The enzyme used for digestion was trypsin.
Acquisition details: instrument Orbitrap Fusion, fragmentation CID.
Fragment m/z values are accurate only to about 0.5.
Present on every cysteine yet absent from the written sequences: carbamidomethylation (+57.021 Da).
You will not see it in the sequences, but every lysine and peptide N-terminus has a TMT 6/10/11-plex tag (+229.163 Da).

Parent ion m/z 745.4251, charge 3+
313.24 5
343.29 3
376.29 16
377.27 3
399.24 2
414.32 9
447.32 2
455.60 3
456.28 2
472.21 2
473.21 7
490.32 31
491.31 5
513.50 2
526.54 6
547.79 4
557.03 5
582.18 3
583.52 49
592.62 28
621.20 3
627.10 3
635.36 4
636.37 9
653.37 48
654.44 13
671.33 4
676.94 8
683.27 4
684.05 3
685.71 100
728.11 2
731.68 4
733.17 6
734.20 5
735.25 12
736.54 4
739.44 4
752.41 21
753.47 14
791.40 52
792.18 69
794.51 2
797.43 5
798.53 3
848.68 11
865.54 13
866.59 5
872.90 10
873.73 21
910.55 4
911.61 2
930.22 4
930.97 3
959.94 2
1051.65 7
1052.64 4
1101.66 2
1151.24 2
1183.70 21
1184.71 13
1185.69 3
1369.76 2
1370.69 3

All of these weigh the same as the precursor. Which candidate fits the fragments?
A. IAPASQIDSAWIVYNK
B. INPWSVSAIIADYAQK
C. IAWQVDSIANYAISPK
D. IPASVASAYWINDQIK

IAPASQIDSAWIVYNK, choice A. Count the b and y ions that match: 14 for A, 3 for B, 7 for C and 5 for D.

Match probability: 0.99
Matched peaks:
343.29: b(1)
376.29: y(1)
377.27: y(1) isotope
414.32: b(2)
490.32: y(2)
491.31: y(2) isotope
513.50: b(8)(2+)
547.79: b(9)-18(2+)
557.03: b(9)(2+)
583.52: b(10)-18(2+)
592.62: b(10)(2+)
635.36: y(3)-18
636.37: y(3)-17
653.37: y(3)
654.44: y(3) isotope
685.71: b(11)(2+)
752.41: y(4)
791.40: b(13)(2+)
797.43: b(6)
798.53: b(6) isotope
865.54: y(5)
866.59: y(5) isotope
872.90: b(14)(2+)
910.55: b(7)
911.61: b(7) isotope
930.22: b(15)(2+)
1051.65: y(6)
1052.64: y(6) isotope
1183.70: b(10)
1184.71: b(10) isotope
1369.76: b(11)